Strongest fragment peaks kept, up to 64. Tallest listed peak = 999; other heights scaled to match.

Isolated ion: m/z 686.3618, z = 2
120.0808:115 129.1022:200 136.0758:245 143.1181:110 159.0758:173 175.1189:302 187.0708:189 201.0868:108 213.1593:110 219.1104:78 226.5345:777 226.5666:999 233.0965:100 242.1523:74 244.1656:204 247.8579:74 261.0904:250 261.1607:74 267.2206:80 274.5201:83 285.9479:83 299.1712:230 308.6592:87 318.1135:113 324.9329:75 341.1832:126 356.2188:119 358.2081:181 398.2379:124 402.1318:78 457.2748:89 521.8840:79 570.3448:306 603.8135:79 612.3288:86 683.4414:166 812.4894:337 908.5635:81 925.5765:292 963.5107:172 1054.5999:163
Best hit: GEMELEIIVNPK (almost certain, 99%)
Modified residues: none
Chemical formula: C60H102N14O20S
Precursor error: -1.8 ppm
Bonds covered: 8 of 11
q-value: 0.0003
Precursor neutral mass: 1370.709 Da
Residues the ladder does not order: G1-E2, P11-K12
Marked peaks:
129.1022 → y1-H2O
159.0758 → a2
187.0708 → b2
244.1656 → y2
318.1135 → b3
341.1832 → y3-NH3
356.2188 → internal LEI
358.2081 → y3
398.2379 → y7-NH3++
457.2748 → y4
683.4414 → y6
812.4894 → y7
925.5765 → y8
1054.5999 → y9

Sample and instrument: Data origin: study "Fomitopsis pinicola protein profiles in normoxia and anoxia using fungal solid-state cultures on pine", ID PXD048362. Species sampled: Fomitopsis pinicola. Cleaved with trypsin. Which instrument? Orbitrap Exploris 480.